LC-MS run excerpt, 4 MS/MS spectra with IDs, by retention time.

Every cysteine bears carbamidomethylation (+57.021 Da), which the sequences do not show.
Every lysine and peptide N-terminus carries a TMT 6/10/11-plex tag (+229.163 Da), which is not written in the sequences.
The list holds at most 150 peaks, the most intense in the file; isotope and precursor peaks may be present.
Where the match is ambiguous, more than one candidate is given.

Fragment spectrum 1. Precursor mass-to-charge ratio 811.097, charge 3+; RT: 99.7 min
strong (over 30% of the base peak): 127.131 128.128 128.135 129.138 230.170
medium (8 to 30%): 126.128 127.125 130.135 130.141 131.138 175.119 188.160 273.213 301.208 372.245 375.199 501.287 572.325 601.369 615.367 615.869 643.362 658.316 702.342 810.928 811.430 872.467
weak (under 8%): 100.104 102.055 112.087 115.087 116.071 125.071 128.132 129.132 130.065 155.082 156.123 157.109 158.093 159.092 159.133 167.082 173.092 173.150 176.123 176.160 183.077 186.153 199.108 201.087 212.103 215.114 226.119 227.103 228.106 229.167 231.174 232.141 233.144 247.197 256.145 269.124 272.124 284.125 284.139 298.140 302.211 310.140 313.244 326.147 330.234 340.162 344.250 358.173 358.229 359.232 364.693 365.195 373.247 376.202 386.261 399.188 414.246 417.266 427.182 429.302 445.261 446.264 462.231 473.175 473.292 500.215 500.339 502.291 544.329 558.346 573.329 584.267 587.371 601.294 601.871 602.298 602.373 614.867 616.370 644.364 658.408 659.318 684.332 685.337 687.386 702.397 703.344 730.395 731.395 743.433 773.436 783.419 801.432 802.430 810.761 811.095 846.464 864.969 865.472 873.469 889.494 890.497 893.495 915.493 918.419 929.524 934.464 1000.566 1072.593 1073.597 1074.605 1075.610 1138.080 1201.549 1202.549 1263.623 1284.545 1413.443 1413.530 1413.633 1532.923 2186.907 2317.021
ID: AAEAASAAKPWTDTPEAER as its M+1 isotope
Est. probability: 0.99
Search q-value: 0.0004
Fragment assignments: 102.055 E immonium, 112.087 R-NH3 immonium, 126.128 tag reporter, 127.125 tag reporter, 127.131 tag reporter, 128.128 tag reporter, 128.132 tag reporter, 128.135 tag reporter, 129.132 tag reporter, 129.138 tag reporter, 130.135 tag reporter, 130.141 tag reporter, 131.138 tag reporter, 157.109 y1-H2O+, 158.093 y1-NH3+, 159.092 W immonium, 173.092 int(AE-CO), 175.119 y1+, 176.123 y1+ M+1, 183.077 int(AE-H2O), 199.108 int(TP), 201.087 int(AE), 227.103 int(PE), 228.106 int(PE) M+1, 230.170 intact tag, 231.174 intact tag M+1, 256.145 int(PW-CO), 272.124 int(AEA), 273.213 a1+, 284.139 int(PW), 298.140 int(PEA), 301.208 b1+, 302.211 b1+ M+1, 344.250 a2+, 358.173 y3-NH3+, 372.245 b2+, 373.247 b2+ M+1, 375.199 y3+, 376.202 y3+ M+1, 399.188 int(TPEA), 427.182 int(PEAE), 429.302 int(AK), 473.292 a3+, 500.215 int(PWTD), 500.339 int(AAK), 501.287 b3+, 502.291 b3+ M+1, 544.329 a4+, 572.325 b4+, 573.329 b4+ M+1, 584.267 y5-NH3+, 587.371 int(SAAK), 601.294 y5+, 602.298 y5+ M+1, 615.367 b9++, 615.869 b9++ M+1, 616.370 b9++ M+2, 643.362 b5+, 644.364 b5+ M+1, 684.332 y6-H2O+, 685.337 y6-H2O+ M+1, 702.342 y6+, 702.397 a6+, 703.344 y6+ M+1, 730.395 b6+, 731.395 b6+ M+1, 773.436 a7+, 783.419 b7-H2O+, 801.432 b7+, 802.430 b7+ M+1, 810.761 precursor+++, 811.095 precursor+++ M+1, 811.430 precursor+++ M+2, 864.969 b13++, 865.472 b13++ M+1, 872.467 b8+, 873.469 b8+ M+1, 915.493 b14++, 918.419 y8+, 1201.549 y10+, 1202.549 y10+ M+1

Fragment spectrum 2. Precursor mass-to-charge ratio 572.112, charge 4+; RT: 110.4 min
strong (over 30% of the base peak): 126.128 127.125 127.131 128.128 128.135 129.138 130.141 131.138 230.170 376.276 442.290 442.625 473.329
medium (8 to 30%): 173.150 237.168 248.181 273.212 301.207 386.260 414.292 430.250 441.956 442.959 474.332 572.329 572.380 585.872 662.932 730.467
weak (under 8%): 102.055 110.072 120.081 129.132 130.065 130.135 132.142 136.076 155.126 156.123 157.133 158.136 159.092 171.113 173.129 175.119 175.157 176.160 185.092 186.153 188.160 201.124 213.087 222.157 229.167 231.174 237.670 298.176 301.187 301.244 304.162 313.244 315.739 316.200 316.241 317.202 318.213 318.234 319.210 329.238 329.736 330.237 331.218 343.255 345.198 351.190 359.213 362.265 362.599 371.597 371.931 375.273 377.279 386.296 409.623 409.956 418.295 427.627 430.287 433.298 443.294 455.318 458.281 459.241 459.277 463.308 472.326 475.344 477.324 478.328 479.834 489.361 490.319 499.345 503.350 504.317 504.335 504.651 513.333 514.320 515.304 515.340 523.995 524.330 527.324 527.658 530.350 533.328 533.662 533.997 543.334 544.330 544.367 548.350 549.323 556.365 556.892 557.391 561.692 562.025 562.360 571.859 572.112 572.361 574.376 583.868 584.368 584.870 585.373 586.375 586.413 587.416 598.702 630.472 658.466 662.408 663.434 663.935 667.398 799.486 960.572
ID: AKPKPDWSLTPK as its M+1 isotope
Est. probability: 0.99
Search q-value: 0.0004
Fragment assignments: 126.128 tag reporter, 127.125 tag reporter, 127.131 tag reporter, 128.128 tag reporter, 128.135 tag reporter, 129.132 tag reporter, 129.138 tag reporter, 130.135 tag reporter, 130.141 tag reporter, 131.138 tag reporter, 132.142 tag reporter M+1, 159.092 W immonium, 173.129 int(SL-CO), 185.092 int(PD-CO), 201.124 int(SL), 213.087 int(PD), 230.170 intact tag, 231.174 intact tag M+1, 237.168 y2++, 237.670 y2++ M+1, 273.212 a1+, 301.207 b1+, 329.736 b2++, 330.237 b2++ M+1, 371.597 b4+++, 371.931 b4+++ M+1, 376.276 y1+, 377.279 y1+ M+1, 442.290 b6+++, 442.625 b6+++ M+1, 442.959 b6+++ M+2, 443.294 b6+++ M+3, 455.318 y2-H2O+, 473.329 y2+, 474.332 y2+ M+1, 504.317 b7+++, 504.651 b7+++ M+1, 533.328 b8+++, 533.662 b8+++ M+1, 533.997 b8+++ M+2, 556.365 y3-H2O+, 556.892 b4++, 557.391 b4++ M+1, 571.859 precursor++++, 572.112 precursor++++ M+1, 572.361 precursor++++ M+2, 574.376 y3+, 630.472 a2+, 658.466 b2+, 662.932 b6++, 663.434 b6++ M+1, 663.935 b6++ M+2, 667.398 int(PKPD), 799.486 b8++, 960.572 y6+

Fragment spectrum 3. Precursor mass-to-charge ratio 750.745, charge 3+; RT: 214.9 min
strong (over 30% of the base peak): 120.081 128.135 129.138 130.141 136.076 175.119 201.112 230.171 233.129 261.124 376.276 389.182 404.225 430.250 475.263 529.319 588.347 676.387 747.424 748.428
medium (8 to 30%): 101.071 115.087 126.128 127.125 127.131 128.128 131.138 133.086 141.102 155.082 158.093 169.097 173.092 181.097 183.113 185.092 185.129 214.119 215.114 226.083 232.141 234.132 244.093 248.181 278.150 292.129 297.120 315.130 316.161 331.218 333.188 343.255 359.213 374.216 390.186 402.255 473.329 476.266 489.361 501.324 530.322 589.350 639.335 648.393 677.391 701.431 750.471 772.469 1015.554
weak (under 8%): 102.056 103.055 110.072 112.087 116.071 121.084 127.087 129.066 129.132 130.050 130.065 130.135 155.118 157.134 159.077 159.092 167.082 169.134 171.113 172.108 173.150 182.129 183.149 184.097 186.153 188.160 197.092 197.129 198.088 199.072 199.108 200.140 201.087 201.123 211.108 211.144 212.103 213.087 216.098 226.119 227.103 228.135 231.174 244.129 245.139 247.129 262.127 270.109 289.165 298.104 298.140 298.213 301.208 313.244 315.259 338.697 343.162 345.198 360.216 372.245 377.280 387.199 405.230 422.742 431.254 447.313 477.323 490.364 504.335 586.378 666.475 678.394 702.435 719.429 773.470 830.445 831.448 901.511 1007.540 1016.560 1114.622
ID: EAVFAPYQVNEALLAATGR as its M+1 isotope
Est. probability: 0.99
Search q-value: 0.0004
Fragment assignments: 101.071 Q immonium, 102.056 E immonium, 112.087 R-NH3 immonium, 120.081 F immonium, 121.084 F immonium M+1, 126.128 tag reporter, 127.125 tag reporter, 127.131 tag reporter, 128.128 tag reporter, 128.135 tag reporter, 129.132 tag reporter, 129.138 tag reporter, 130.135 tag reporter, 130.141 tag reporter, 131.138 tag reporter, 136.076 Y immonium, 141.102 int(AP-CO), 155.082 int(AT-H2O), 157.134 int(AL-CO), 158.093 y1-NH3+, 159.077 int(TG), 169.097 int(AP), 171.113 int(AV), 173.092 int(AT), 175.119 y1+, 185.129 int(AL), 200.140 int(QV-CO), 201.087 int(EA), 214.119 int(VN), 215.114 y2-NH3+, 216.098 int(NE-CO), 226.083 int(NE-H2O), 226.119 int(AAT-H2O), 228.135 int(QV), 230.171 intact tag, 231.174 intact tag M+1, 232.141 y2+, 233.129 int(PY-CO), 234.132 int(PY-CO) M+1, 244.093 int(NE), 244.129 int(AAT), 261.124 int(PY), 262.127 int(PY) M+1, 292.129 int(YQ), 297.120 int(NEA-H2O), 298.213 int(ALL), 315.130 int(NEA), 316.161 y3-NH3+, 331.218 a1+, 333.188 y3+, 343.162 int(VNE), 359.213 b1+, 360.216 b1+ M+1, 387.199 y4-NH3+, 389.182 int(PYQ), 390.186 int(PYQ) M+1, 402.255 a2+, 404.225 y4+, 405.230 y4+ M+1, 430.250 b2+, 431.254 b2+ M+1, 475.263 y5+, 476.266 y5+ M+1, 501.324 a3+, 529.319 b3+, 530.322 b3+ M+1, 588.347 y6+, 589.350 y6+ M+1, 648.393 a4+, 676.387 b4+, 677.391 b4+ M+1, 678.394 b4+ M+2, 701.431 y7+, 702.435 y7+ M+1, 719.429 a5+, 747.424 b5+, 748.428 b5+ M+1, 772.469 y8+, 773.470 y8+ M+1, 901.511 y9+, 1007.540 b7+, 1015.554 y10+, 1016.560 y10+ M+1, 1114.622 y11+

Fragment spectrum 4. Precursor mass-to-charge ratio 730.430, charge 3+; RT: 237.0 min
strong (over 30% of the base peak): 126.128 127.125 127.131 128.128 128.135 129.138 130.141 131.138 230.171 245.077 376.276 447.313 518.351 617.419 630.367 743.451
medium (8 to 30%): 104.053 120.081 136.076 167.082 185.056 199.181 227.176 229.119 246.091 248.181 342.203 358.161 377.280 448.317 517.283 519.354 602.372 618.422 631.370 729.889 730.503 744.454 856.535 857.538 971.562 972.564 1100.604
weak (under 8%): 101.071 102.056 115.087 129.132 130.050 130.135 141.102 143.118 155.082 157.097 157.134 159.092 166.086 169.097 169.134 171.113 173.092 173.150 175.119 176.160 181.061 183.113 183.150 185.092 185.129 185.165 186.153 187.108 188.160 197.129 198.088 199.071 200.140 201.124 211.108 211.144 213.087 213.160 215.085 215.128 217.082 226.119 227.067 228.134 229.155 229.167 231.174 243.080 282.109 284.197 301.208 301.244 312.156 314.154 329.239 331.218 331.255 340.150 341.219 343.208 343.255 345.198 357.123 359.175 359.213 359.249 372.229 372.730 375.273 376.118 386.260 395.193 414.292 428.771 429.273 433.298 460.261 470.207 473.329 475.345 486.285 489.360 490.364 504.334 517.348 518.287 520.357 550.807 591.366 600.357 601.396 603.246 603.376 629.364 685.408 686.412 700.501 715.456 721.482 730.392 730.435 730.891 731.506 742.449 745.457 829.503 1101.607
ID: ETGLLLDEMNLLVAAK as its M+1 isotope
Est. probability: 0.99
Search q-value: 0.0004
Fragment assignments: 102.056 E immonium, 104.053 M immonium, 126.128 tag reporter, 127.125 tag reporter, 127.131 tag reporter, 128.128 tag reporter, 128.135 tag reporter, 129.132 tag reporter, 129.138 tag reporter, 130.135 tag reporter, 130.141 tag reporter, 131.138 tag reporter, 143.118 int(GL-CO), 171.113 int(GL), 185.165 int(LV-CO), 199.181 int(LL-CO), 200.140 int(NL-CO), 201.124 int(LD-CO), 213.160 int(LV), 217.082 int(DE-CO), 227.067 int(DE-H2O), 227.176 int(LL), 228.134 int(NL), 229.119 int(LD), 230.171 intact tag, 231.174 intact tag M+1, 245.077 int(DE), 246.091 int(MN), 284.197 int(GLL), 331.218 a1+, 340.150 int(LDE-H2O), 341.219 int(NLL), 342.203 int(LLD), 343.208 int(LLD) M+1, 358.161 int(LDE), 359.175 int(MNL), 359.213 b1+, 359.249 y1-NH3+, 376.118 int(DEM), 376.276 y1+, 377.280 y1+ M+1, 447.313 y2+, 448.317 y2+ M+1, 460.261 b2+, 517.283 b3+, 518.287 b3+ M+1, 518.351 y3+, 519.354 y3+ M+1, 520.357 y3+ M+2, 600.357 y9-H2O++, 602.372 a4+, 603.376 a4+ M+1, 617.419 y4+, 618.422 y4+ M+1, 630.367 b4+, 631.370 b4+ M+1, 715.456 a5+, 743.451 b5+, 744.454 b5+ M+1, 745.457 b5+ M+2, 856.535 b6+, 857.538 b6+ M+1, 971.562 b7+, 972.564 b7+ M+1, 1100.604 b8+, 1101.607 b8+ M+1

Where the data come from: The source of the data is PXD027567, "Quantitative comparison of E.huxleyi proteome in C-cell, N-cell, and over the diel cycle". Species of origin: Emiliania huxleyi. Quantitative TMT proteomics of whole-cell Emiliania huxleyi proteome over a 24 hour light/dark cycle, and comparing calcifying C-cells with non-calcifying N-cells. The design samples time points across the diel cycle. Proteins were digested with trypsin. Note that the data were acquired on Q Exactive HF with HCD fragmentation.